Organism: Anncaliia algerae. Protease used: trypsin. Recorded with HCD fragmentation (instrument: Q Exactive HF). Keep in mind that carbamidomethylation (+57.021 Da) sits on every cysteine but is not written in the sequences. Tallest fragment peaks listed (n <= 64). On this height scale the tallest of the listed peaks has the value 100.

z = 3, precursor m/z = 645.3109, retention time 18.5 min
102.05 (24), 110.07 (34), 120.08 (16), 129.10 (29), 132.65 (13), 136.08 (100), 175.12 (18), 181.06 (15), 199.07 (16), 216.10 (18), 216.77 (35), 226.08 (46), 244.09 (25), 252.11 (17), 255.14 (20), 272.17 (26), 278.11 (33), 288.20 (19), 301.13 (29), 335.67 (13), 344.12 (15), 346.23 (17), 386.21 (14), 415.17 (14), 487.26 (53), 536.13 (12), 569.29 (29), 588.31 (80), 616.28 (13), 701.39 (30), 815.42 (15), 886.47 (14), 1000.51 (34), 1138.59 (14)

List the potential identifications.
  ENYNLYHNANLTTNPR: near certain

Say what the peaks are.
102.05: a1, 110.07: imm H, 136.08: imm Y, 175.12: y1, 216.10: a2, 226.08: b2-H2O, 244.09: b2, 252.11: HN internal, 255.14: y2-NH3, 272.17: y2, 278.11: NY internal, 301.13: YH internal, 386.21: y3, 415.17: YHN internal, 487.26: y4, 569.29: y10^2, 588.31: y5, 616.28: b5-H2O, 701.39: y6, 815.42: y7, 886.47: y8, 1000.51: y9

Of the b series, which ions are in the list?
b2.